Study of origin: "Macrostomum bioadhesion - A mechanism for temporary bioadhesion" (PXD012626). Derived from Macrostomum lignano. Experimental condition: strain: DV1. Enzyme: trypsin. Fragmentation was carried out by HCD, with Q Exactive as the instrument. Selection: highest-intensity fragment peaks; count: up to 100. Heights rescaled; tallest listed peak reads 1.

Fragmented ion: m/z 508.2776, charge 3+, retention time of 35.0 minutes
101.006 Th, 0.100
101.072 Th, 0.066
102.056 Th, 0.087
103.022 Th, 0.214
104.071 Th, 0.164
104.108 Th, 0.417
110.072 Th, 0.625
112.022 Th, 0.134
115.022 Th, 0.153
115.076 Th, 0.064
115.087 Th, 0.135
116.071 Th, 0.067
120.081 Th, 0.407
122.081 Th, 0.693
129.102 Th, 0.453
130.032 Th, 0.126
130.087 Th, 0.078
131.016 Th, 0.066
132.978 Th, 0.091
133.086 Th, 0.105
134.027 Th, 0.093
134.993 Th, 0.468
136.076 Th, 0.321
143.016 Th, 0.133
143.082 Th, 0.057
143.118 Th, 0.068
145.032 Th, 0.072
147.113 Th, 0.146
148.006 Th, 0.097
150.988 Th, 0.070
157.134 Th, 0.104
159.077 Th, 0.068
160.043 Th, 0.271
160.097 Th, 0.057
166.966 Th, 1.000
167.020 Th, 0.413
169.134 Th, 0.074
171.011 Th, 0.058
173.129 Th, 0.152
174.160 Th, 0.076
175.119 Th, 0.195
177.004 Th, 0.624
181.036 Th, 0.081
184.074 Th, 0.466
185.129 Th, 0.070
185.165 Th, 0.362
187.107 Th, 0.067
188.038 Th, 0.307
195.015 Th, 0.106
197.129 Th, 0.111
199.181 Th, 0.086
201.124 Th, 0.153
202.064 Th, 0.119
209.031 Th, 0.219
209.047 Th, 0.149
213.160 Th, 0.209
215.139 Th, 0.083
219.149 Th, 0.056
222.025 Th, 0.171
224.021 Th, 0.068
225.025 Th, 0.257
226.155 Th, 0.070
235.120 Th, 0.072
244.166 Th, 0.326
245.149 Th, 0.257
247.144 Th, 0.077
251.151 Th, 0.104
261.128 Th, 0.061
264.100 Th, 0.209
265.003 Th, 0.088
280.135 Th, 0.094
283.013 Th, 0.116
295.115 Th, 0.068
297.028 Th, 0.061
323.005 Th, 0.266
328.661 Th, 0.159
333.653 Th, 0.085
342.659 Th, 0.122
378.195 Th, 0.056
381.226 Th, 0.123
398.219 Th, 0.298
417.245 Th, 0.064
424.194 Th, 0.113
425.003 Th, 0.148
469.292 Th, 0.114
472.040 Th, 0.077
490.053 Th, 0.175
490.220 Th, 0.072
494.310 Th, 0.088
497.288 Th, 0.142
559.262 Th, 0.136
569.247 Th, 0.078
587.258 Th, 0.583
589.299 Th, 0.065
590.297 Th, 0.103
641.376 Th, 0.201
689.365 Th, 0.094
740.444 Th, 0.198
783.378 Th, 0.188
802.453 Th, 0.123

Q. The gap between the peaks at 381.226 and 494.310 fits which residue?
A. The observed gap, 113.084, agrees with the residue mass of leucine or isoleucine (L/I), 113.084.

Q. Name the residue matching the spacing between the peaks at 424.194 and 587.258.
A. Delta = 163.064; match: tyrosine (Y) (residue mass 163.063).

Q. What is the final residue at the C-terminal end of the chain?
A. Lysine [K].

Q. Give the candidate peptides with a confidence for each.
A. TGAHGYPVVFLHPK - confident

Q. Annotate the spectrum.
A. y1 147.113; y2 244.166; y3 381.226; y4 494.310; y5 641.376; y6 740.444; b2 159.077; b5 424.194; b6 587.258; b7++ 342.659; b8 783.378; y1-H2O 129.102; y1-NH3 130.087; y2-H2O 226.155; b6-H2O 569.247; b7-H2O++ 333.653; a6 559.262; int(FLH) 398.219; int(VFLH) 497.288; imm(H) 110.072; imm(F) 120.081; imm(Y) 136.076